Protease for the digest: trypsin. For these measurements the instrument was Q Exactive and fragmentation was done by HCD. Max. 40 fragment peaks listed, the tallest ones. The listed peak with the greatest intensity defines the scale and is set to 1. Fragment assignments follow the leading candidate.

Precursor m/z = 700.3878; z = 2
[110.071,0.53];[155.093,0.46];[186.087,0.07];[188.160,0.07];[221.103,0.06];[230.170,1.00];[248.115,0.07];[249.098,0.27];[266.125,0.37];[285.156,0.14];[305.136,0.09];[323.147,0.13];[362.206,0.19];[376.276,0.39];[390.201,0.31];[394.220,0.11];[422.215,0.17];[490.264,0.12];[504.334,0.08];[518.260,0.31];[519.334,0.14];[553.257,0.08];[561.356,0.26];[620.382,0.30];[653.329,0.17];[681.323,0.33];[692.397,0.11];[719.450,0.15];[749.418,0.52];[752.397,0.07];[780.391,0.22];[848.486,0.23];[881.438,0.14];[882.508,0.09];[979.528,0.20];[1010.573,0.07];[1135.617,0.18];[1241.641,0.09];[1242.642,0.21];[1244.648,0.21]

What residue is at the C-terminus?
The residue is lysine (K).

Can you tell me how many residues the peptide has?
7 residues.

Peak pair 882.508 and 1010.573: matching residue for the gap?
The spacing of 128.065 matches glutamine (Q), whose residue mass is 128.059.

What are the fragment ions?
230.170 whole tag, 376.276 y(1)+, 681.323 b(3)+, 518.260 b(2)+, 390.201 b(1)+, 620.382 y(3)+, 780.391 b(4)+, 362.206 a(1)+, 653.329 a(3)+, 719.450 y(4)+, 519.334 y(2)+, 881.438 b(5)+, 490.264 a(2)+, 882.508 y(5)+, 752.397 a(4)+, 1010.573 y(6)+

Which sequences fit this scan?
[TMT6plex]-C[Carbamidomethyl]QYVTE[Methyl]K[TMT6plex] (prob. 90%)

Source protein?
Fructose-bisphosphate aldolase C (Aldoc, P05063), residues 202 to 208 (not unique: other genes encoding it, 3).